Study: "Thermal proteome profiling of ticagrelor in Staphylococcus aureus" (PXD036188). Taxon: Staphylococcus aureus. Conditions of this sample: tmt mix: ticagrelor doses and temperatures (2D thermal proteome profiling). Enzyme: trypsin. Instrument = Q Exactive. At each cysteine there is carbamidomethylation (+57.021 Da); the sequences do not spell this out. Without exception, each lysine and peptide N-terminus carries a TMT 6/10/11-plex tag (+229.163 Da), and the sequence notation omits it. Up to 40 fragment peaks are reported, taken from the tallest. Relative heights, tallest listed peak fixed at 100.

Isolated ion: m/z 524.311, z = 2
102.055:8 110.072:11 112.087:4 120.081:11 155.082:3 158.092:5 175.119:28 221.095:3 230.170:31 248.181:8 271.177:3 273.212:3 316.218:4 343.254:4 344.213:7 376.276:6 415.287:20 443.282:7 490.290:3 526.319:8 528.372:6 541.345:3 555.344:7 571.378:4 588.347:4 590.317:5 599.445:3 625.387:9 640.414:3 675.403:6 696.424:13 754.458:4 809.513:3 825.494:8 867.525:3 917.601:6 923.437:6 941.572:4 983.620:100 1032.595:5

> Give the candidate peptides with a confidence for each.
NVM(ox)VALR
Certainty: 0.95
Lower-ranked matches: n/a

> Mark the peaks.
230.170 [whole tag] | 175.119 [y1] | 415.287 [a2] | 696.424 [b5-CH4SO] | 625.387 [b4-CH4SO] | 526.319 [b3-CH4SO] | 344.213 [b1] | 443.282 [b2] | 158.092 [y1-NH3] | 590.317 [b3] | 316.218 [a1] | 112.087 [Imm-R-NH3] | 541.345 [y5-CH4SO] | 271.177 [y2-NH3] | 809.513 [b6-CH4SO] | 640.414 [y6-CH4SO]